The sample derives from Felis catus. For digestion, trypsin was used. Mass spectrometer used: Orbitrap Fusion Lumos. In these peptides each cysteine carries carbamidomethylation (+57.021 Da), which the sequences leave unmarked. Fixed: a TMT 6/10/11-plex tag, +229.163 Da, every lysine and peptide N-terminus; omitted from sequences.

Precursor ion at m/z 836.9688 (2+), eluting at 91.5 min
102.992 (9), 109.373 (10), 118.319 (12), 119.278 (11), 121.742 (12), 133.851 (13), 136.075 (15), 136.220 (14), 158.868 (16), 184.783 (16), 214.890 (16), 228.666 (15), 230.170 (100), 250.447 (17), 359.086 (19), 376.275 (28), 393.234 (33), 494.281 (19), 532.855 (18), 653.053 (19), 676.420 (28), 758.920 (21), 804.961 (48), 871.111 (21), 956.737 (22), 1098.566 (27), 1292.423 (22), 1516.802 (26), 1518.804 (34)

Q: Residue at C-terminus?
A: Lysine (K).

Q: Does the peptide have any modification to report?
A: No modifications to list.

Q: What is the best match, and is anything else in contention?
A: YTLNFETAQK
Confidence: confident

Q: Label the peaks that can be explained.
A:
136.075	Y immonium
230.170	tag ion
376.275	y1
393.234	b1
494.281	b2
676.420	y4
1098.566	b7

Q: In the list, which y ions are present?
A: y1 and y4.

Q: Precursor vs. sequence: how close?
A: We calculate m/z 836.9692, so the error is -0.4 ppm.